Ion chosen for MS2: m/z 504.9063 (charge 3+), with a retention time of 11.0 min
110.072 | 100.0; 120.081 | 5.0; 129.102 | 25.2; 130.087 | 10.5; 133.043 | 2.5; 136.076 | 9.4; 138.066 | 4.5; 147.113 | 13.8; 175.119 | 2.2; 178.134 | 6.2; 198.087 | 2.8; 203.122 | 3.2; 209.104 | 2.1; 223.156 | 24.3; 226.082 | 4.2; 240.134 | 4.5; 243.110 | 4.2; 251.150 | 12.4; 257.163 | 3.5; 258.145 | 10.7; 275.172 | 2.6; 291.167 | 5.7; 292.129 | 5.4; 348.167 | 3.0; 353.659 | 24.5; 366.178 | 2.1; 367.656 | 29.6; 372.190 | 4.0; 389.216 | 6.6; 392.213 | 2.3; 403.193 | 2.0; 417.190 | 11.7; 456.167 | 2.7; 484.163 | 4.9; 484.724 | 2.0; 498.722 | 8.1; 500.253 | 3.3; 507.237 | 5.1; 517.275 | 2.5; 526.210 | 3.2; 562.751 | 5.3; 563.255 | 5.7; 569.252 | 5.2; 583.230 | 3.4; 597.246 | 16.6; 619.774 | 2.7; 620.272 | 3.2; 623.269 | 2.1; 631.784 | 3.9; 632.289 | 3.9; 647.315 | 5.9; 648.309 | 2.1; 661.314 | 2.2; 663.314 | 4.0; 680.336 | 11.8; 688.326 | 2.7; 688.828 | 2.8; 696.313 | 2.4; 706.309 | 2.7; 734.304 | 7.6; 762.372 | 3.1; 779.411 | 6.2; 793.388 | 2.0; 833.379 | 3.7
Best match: HIDC[Carbamidomethyl]AHVYQNQK (99%)
PTMs: carbamidomethylation on C4; Elemental formula: C64H97N21O20S; Monoisotopic mass: 1511.6939 Da; Precursor mass error: +2.1 ppm; Explained intensity: 79%; Cleavages seen: 11 of 11; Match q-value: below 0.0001; Observed mass: 1511.697 Da; Stretches of unproven order: none
Labelled peaks: imm. H (110.072), y1-18 (129.102), y1-17 (130.087), imm. C(cam) (133.043), imm. Y (136.076), y1 (147.113), int(AH) (209.104), a2 (223.156), int(QN) (243.110), b2 (251.150), y2-18 (257.163), y2-17 (258.145), y2 (275.172), int(YQ) (292.129), b3-18 (348.167), b3 (366.178), b6(2+) (367.656), y3-17 (372.190), y3 (389.216), b7(2+) (417.190), int(DC[Carbamidomethyl]AH) (484.163), b8(2+) (498.722), y4 (517.275), b4 (526.210), b9(2+) (562.751), b9(2+) iso1 (563.255), a5 (569.252), b5 (597.246), b10(2+) (619.774), b10(2+) iso1 (620.272), y10-17(2+) (623.269), y10(2+) (631.784), y10(2+) iso1 (632.289), y5-17 (663.314), y5 (680.336), y11(2+) (688.326), y11(2+) iso1 (688.828), a6 (706.309), b6 (734.304), y6 (779.411), b7 (833.379)

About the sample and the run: Digestion of the proteins employed trypsin. Precursors were fragmented using HCD.